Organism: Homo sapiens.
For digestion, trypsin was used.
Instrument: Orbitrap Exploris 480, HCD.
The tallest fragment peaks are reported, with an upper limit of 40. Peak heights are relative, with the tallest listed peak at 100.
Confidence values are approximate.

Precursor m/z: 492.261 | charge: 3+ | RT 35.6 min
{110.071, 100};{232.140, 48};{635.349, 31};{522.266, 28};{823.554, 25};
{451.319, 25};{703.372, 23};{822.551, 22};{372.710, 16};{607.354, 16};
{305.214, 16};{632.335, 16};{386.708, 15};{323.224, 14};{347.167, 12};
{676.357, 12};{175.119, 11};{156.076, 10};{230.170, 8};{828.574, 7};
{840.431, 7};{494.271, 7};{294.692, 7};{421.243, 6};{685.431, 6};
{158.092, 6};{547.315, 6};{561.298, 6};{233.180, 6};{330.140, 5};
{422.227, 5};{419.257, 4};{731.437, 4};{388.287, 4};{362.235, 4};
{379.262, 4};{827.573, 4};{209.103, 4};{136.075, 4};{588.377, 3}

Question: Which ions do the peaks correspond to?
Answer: H immonium at 110.071 | y2 at 232.140 | b3 at 635.349 | b2 at 522.266 | y7 at 703.372 | a3 at 607.354 | whole tag at 305.214 | y6 at 632.335 | b4²⁺ at 386.708 | y3 at 347.167 | y1 at 175.119 | y8 at 840.431 | a2 at 494.271 | y1-NH3 at 158.092 | y5 at 561.298 | y3-NH3 at 330.140 | b5²⁺ at 422.227 | b1 at 362.235 | internal HA at 209.103

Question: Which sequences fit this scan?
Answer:
1. [TMTpro]-GC[Carbamidomethyl]LHAATLN[Deamidated]GR (99%)

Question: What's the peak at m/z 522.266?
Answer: The peak at m/z 522.266 belongs to b2, i.e. the first 2 residues (GC), charge 1+.

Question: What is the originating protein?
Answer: Chondroitin sulfate proteoglycan 4 (CSPG4, Q6UVK1), residues 168 to 178.

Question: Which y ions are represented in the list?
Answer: y1, y2, y3, y5, y6, y7 and y8.